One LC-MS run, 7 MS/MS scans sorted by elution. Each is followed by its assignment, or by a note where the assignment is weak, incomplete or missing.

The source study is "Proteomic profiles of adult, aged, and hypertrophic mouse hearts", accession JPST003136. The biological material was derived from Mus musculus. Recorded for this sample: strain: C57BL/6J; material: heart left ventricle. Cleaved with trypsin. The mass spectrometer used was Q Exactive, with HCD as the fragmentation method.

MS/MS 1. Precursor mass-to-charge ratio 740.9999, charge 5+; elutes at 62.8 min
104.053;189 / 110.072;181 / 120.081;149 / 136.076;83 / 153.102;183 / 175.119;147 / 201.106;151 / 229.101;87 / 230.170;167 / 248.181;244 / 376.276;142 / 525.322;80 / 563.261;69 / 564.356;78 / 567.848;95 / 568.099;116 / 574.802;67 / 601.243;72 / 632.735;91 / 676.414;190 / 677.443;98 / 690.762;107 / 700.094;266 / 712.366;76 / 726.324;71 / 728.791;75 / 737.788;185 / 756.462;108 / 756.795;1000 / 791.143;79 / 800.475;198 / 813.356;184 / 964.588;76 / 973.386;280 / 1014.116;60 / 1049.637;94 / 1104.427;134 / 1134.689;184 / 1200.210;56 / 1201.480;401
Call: [+229.1629]-K[+229.1629]LDREEIK[+229.1629]PVMALGMVPMC[+57.0215]SYQMER at M+2
Conf.: 99%
Formula: C152[13C]12H275N38[15N]3O44S5
Calculated monoisotopic mass: 3697.9459 Da
Bonds covered: 13 of 24
From protein: Carnitine O-palmitoyltransferase 1, muscle isoform (Cpt1b, Q924X2)
Residues the ladder does not order: K1-V10, Q22-E24
Fragment ions: immonium M (104.05), immonium Y (136.08), y1 (175.12), internal PM-CO (201.11), internal PM (229.10), whole tag (230.17), y4 (563.26), y9++ (601.24), b10+++ (632.74), b11+++ (676.41), b12+++ (700.09), y5 (726.32), b13+++ (737.79), b14+++ (756.80), b15+++ (800.48), y6 (813.36), y7 (973.39), b11++ (1014.12), b12++ (1049.64), y8 (1104.43), b14++ (1134.69), b15++ (1200.21), y9 (1201.48)

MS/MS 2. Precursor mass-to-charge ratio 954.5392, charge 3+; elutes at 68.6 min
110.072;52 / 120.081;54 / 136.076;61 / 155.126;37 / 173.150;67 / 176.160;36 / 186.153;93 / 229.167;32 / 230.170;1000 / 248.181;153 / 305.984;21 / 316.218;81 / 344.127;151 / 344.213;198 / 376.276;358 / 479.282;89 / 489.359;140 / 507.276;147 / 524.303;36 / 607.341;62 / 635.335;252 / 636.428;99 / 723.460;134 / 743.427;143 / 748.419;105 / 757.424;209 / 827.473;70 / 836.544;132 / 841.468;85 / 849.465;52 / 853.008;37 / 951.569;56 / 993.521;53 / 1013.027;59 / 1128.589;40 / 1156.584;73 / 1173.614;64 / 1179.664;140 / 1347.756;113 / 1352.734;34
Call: [+229.1629]-NYQLTSGYK[+229.1629]PAPMDLSFIK[+229.1629] at M+1
Conf.: 99%
Formula: C124[13C]12H213N26[15N]3O35S
Calculated monoisotopic mass: 2859.5813 Da
Bonds covered: 15 of 18
From protein: Ryanodine receptor 2 (Ryr2, E9Q401)
Residues the ladder does not order: S6-G7, P10-A11, P12-M13
Fragment ions: immonium F (120.08), immonium Y (136.08), whole tag (230.17), a1 (316.22), internal PMD (344.13), b1 (344.21), y1 (376.28), a2 (479.28), y2 (489.36), b2 (507.28), a3 (607.34), b3 (635.34), y3 (636.43), y4 (723.46), b4 (748.42), b9++ (757.42), y5 (836.54), b11++ (841.47), b5 (849.47), y11++ (853.01), y6 (951.57), b7 (993.52), b14++ (1013.03), a8 (1128.59), b8 (1156.58), y8 (1179.66), y10 (1347.76)

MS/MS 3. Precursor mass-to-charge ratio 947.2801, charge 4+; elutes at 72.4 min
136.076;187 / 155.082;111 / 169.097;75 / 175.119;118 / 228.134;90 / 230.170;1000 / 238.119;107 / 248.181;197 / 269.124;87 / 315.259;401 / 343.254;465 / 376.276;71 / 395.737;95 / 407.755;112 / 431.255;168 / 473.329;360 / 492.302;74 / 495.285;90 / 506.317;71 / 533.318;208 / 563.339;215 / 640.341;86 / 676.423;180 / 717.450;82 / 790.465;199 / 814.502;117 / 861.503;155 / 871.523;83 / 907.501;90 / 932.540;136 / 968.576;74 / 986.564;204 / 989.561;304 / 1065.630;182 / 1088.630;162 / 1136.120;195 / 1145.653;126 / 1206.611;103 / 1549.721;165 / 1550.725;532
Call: [+229.1629]-VYAINAAGVGPASLPSDPVTARDPVAPPGPPFPK[+229.1629] at M+2
Conf.: 99%
Formula: C169[13C]8H277N41[15N]2O48
Calculated monoisotopic mass: 3783.0765 Da
Bonds covered: 18 of 33
From protein: Titin (Ttn, A2ASS6)
Residues the ladder does not order: V1-Y2, P11-L14, P15-D17, P18-A26, P31-F32
Fragment ions: immonium Y (136.08), internal GP (155.08), internal PA (169.10), internal IN (228.13), whole tag (230.17), y1 (376.28), y5++ (407.76), y2 (473.33), b2 (492.30), y8++ (533.32), b3 (563.34), internal PVTARD (640.34), b4 (676.42), y4 (717.45), b5 (790.47), y5 (814.50), b6 (861.50), y6 (871.52), b7 (932.54), y7 (968.58), y17++ (986.56), b8 (989.56), y8 (1065.63), b9 (1088.63), y20++ (1136.12), b10 (1145.65)

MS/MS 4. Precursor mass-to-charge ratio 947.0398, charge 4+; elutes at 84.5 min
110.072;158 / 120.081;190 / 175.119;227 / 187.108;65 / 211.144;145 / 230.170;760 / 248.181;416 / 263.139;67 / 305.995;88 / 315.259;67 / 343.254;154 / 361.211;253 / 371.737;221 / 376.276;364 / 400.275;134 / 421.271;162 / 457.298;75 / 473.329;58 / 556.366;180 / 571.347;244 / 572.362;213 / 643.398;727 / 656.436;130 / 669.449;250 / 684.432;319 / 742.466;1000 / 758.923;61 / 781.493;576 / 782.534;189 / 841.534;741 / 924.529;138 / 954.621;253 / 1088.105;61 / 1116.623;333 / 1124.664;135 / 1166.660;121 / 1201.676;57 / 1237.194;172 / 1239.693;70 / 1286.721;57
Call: [+229.1629]-GITAAVVIN[+0.9840]GSVAAVGNTISYK[+229.1629]DETIPPVSLLR
Conf.: 85%
Alternative assignments: [+229.1629]-GITAAVVINGSVAAVGNTISYK[+229.1629]DETIPPVSLLR at M+1 (5%)
Formula: C164[13C]8H288N40[15N]2O52
Calculated monoisotopic mass: 3784.1392 Da
Bonds covered: 15 of 32
From protein: Acyl-coenzyme A thioesterase 2, mitochondrial (Acot2, Q9QYR9)
Residues the ladder does not order: G1-I2, T3-A4, N9-S11, A14-V15, N17-K22, E24-I26, P27-L32
Fragment ions (top candidate): y1 (175.12), internal SV (187.11), internal IP (211.14), whole tag (230.17), b2 (400.28), a3 (473.33), b4 (572.36), b5 (643.40), b6 (742.47), y7 (781.49), b7 (841.53), b8 (954.62), y17++ (1088.11), y18++ (1116.62), y10 (1124.66), y20++ (1201.68), y21++ (1237.19), y11 (1239.69), y22++ (1286.72)

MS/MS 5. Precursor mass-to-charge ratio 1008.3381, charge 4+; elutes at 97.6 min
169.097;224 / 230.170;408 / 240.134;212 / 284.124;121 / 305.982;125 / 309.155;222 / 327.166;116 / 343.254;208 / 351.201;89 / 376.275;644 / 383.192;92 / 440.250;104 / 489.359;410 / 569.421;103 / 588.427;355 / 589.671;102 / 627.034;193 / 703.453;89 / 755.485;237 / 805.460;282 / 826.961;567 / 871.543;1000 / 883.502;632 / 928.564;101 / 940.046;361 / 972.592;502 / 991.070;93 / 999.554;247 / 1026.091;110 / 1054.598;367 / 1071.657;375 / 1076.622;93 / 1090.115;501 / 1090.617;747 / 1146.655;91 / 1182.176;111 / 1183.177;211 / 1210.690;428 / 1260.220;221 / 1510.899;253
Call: [+229.1629]-LLLADEN[+0.9840]GRVGGINLLTAGALAGVPAASLVTPADVIK[+229.1629] at M+1
Conf.: 90%
Formula: C175[13C]8H312N44[15N]2O54
Calculated monoisotopic mass: 4028.3291 Da
Bonds covered: 21 of 36
From protein: Electrogenic aspartate/glutamate antiporter SLC25A12, mitochondrial (Slc25a12, Q8BH59)
Residues the ladder does not order: A4-D5, E6-N7, G8-N14, T17-A18, P25-L29, P32-A33
Fragment ions: internal PA (169.10), whole tag (230.17), internal PAA (240.13), internal PAD (284.12), internal PAAS (327.17), b1 (343.25), y1 (376.28), internal PADV (383.19), internal PAASL (440.25), y2 (489.36), b3 (569.42), y3 (588.43), y4 (703.45), b5 (755.49), b14++ (826.96), y6 (871.54), b15++ (883.50), b16++ (940.05), y7 (972.59), b7 (999.55), b18++ (1026.09), b19++ (1054.60), y8 (1071.66), b20++ (1090.12), b20++ 13C (1090.62), b21++ (1146.66), b22++ (1182.18), b23++ (1210.69), b24++ (1260.22), y13 (1510.90)

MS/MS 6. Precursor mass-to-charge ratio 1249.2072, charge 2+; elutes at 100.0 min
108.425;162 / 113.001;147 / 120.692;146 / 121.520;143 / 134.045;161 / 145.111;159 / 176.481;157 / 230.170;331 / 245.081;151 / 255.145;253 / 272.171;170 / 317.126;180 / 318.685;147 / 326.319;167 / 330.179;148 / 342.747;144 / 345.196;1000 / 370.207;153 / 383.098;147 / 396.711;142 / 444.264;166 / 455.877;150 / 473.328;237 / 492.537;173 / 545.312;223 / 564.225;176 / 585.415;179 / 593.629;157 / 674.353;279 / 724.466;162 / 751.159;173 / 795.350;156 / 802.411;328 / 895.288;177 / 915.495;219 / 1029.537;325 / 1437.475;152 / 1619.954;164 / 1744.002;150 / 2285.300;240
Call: [+229.1629]-DVTEQLNLVTTWLQLQIPR at M+1
Conf.: 90%
Formula: C110[13C]4H187N28[15N]O33
Calculated monoisotopic mass: 2495.3951 Da
Bonds covered: 8 of 18
From protein: Proteasome activator complex subunit 1 (Psme1, P97371)
Residues the ladder does not order: L8-I17, P18-R19
Fragment ions: whole tag (230.17), y2-NH3 (255.15), y2 (272.17), b1 (345.20), internal QLQ (370.21), b2 (444.26), b3 (545.31), b4 (674.35), b5 (802.41), b6 (915.50), b7 (1029.54)

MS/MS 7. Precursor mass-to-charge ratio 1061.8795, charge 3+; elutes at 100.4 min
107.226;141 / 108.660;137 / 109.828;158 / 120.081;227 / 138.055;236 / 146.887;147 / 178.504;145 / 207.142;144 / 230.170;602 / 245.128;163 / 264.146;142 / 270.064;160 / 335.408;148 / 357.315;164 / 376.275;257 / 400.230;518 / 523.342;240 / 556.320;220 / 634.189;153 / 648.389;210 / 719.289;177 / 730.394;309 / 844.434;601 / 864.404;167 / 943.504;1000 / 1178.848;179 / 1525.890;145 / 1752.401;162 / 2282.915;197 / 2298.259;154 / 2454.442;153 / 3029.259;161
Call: [+229.1629]-ATAGEANVPFITVSGSEFLEMFVGVGPAR at M+1
Conf.: 60%
Fragment ions: immonium F (120.08), whole tag (230.17), y4 (400.23), y6 (556.32), b6 (730.39), b7 (844.43), b8 (943.50)